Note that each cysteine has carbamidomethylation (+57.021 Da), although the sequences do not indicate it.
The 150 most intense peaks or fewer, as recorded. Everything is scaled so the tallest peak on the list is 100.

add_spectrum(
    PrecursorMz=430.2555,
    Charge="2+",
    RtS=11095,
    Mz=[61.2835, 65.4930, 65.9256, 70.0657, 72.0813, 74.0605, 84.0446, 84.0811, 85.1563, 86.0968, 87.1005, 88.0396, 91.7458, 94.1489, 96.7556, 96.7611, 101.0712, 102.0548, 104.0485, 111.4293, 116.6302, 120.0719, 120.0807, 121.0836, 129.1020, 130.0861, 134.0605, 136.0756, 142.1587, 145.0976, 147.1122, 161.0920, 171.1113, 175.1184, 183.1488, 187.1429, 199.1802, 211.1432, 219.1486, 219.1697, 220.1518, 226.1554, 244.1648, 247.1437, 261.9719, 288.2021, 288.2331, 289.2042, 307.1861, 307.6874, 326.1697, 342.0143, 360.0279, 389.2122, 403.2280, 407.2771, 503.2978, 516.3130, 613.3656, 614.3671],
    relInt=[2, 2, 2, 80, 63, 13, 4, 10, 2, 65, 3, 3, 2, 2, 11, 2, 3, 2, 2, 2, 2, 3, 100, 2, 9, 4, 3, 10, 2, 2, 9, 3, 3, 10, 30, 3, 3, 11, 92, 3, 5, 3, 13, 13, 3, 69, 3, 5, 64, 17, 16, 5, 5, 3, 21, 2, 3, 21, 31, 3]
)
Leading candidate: FVPLDLR (prob. 0.95)
Theoretical neutral mass: 858.4963 Da; Explained intensity: 82%; Cleavages seen: 5 of 6; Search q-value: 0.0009; Neutral mass: 858.496 Da
Peaks accounted for: 175.1184 [y_1]; 288.2021 [y_2]; 403.2280 [y_3]; 516.3130 [y_4]; 613.3656 [y_5]; 307.1861 [y_5++]; 247.1437 [b_2]; 219.1486 [a_2]; 183.1488 [int PL-CO]; 211.1432 [int PL]; 326.1697 [int PLD]; 70.0657 [imm. P]; 72.0813 [imm. V]; 86.0968 [imm. L/I]; 88.0396 [imm. D]; 120.0807 [imm. F]; 87.1005 [imm. L/I iso1]; 121.0836 [imm. F iso1]; 220.1518 [a_2 iso1]; 289.2042 [y_2 iso1]; 307.6874 [y_5++ iso1]; 614.3671 [y_5 iso1]

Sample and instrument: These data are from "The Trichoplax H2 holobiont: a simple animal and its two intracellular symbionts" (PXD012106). Sampled organism(s): Trichoplax sp. H2. Experimental condition: material: whole animals. The peptides result from digestion with trypsin. The mass spectrometer used was Q Exactive, with HCD as the fragmentation method.